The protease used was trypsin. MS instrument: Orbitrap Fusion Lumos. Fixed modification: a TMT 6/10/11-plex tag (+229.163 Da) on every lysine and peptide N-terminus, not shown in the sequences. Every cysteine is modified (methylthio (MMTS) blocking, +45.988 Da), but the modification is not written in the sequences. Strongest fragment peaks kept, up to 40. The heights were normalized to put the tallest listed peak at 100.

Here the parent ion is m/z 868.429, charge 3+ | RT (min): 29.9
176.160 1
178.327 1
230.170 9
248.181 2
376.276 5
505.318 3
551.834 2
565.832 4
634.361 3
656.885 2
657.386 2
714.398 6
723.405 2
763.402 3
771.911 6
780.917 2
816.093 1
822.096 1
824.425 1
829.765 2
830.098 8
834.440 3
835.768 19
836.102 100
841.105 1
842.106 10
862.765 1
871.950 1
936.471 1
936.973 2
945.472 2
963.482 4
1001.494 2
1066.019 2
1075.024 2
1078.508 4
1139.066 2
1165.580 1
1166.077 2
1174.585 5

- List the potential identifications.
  {"EREKEIS(ph)DDEAEEEK": "99%"}

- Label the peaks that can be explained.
  230.170: tag ion
376.276: y1
505.318: y2
565.832: b5^2
634.361: y3
656.885: b7-H3PO4^2
657.386: b7-H3PO4^2+i
714.398: b8-H3PO4^2
763.402: y4
771.911: b9-H3PO4^2
834.440: y5
835.768: precursor-H3PO4^3
871.950: b11-H3PO4^2
936.471: b12-H3PO4^2
936.973: b12-H3PO4^2+i
945.472: y6-H2O
963.482: y6
1078.508: y7

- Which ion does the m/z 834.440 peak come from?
  m/z: 834.440 | Ion: y5 | Description: the last 5 residues (AEEEK), charge 1+